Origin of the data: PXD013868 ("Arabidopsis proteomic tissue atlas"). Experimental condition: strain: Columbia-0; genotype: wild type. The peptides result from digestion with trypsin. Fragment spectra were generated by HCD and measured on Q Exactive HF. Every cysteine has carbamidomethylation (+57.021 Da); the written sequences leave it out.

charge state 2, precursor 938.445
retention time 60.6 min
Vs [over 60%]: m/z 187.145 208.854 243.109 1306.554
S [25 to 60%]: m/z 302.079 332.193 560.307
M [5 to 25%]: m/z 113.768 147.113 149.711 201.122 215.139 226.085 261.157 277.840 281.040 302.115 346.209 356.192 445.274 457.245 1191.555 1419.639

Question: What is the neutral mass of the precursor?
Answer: Mass (neutral) 1874.875 Da, computed as (m/z − 1.00728) × 2.

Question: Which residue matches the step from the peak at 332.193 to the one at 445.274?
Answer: It works out to 113.081, which fits leucine or isoleucine (L/I) (residue mass 113.084).

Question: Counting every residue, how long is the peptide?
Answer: The peptide is 16 residues long.

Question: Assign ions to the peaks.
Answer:
y1 147.113
a2 187.145
b2 215.139
int. NQ 243.109
y2 261.157
y3 332.193
int. INQ 356.192
y4 445.274
b4 457.245
y5 560.307
y10 1191.555
y11 1306.554
y12 1419.639

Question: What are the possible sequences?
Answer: TINQLDENECVDLANK
Conf.: confident
Close rivals: none

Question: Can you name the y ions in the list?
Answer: y1, y2, y3, y4, y5, y10, y11 and y12.

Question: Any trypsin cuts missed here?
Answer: No.

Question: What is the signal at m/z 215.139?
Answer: Ion: b2. m/z: 215.139. Corresponds to the first 2 residues (TI), charge 1+.

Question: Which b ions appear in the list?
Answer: b2 and b4.